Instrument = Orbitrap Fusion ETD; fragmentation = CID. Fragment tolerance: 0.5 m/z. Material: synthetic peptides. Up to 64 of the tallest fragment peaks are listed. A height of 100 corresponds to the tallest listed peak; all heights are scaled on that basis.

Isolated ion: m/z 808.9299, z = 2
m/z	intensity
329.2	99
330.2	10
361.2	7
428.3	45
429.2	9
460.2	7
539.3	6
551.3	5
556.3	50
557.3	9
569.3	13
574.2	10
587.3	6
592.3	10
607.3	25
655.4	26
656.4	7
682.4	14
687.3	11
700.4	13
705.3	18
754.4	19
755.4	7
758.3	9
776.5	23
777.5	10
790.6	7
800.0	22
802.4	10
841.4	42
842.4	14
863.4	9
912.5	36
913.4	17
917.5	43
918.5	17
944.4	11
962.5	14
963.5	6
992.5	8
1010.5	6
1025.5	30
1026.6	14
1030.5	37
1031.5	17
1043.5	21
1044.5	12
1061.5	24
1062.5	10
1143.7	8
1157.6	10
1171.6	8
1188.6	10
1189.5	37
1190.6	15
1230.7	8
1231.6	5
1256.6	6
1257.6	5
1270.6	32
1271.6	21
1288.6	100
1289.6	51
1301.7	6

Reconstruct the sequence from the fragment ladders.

The precursor ion at m/z 808.9299 carries charge 2+, so its neutral mass is 1615.845 Da.

y series, read from the C-terminus, beginning at water plus a proton (19.018):
y? 329.2: +310.2 = a gap (could be F + Y, or M(+15.99) + Y, in either order)
y? 428.3: +99.1 = V
y? 556.3: +128.0 = K/Q
y? 655.4: +99.1 = V
y? 802.4: +147.0 = F
y? 917.5: +115.1 = D
y? 1030.5: +113.0 = L/I
y? 1143.7: +113.2 = L/I
y? 1230.7: +87.0 = S
y? 1301.7: +71.0 = A
Last y ion to MH+: 315.2 = a gap (could be E + W, in either order)

b series from the N-terminal end, starting value H+ (1.007):
b? 587.3: +586.3 = a gap of unknown composition
b? 700.4: +113.1 = L/I
b? 962.5: +262.1 = a gap (could be D + F, or D + M(+15.99), or M + M, or V + Y, in either order)
b? 1061.5: +99.0 = V
b? 1189.5: +128.0 = K/Q
b? 1288.6: +99.1 = V
Beyond the last b ion, up to the whole peptide (MH+, less water): 310.2 = a gap (could be F + Y, or M(+15.99) + Y, in either order)

From these steps alone: [gap 315.2]ASLLDFV(K/Q)V[gap 310.2]. I and L are not distinguished.

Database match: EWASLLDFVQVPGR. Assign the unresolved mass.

- EW: calculated 315.122, observed 315.2
- PGR: calculated 310.175, observed 310.2
Whole peptide: calculated 1615.836 Da, measured 1615.845.

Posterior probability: 99%
Peaks accounted for: b11 = 1288.6, y3 = 329.2, b11 iso1 = 1289.6, y5 = 556.3, y4 = 428.3, y8 = 917.5, y9 = 1030.5, b10 = 1189.5, b11-H2O = 1270.6, y6 = 655.4, b9 = 1061.5, p-H2O 2+ = 800.0, b9-H2O = 1043.5, y8 iso1 = 918.5, y9 iso1 = 1031.5, b10 iso1 = 1190.6, b6-H2O = 682.4, b8 = 962.5, b6 = 700.4, b5-H2O = 569.3, b9-H2O iso1 = 1044.5, b8-H2O = 944.4, b9 iso1 = 1062.5, y7 = 802.4, y5 iso1 = 557.3, y4 iso1 = 429.2, y10 = 1143.7, y11 = 1230.7, b10-H2O = 1171.6, y6 iso1 = 656.4, b5 = 587.3, y12 = 1301.7, b8 iso1 = 963.5, y5-NH3 = 539.3, y11 iso1 = 1231.6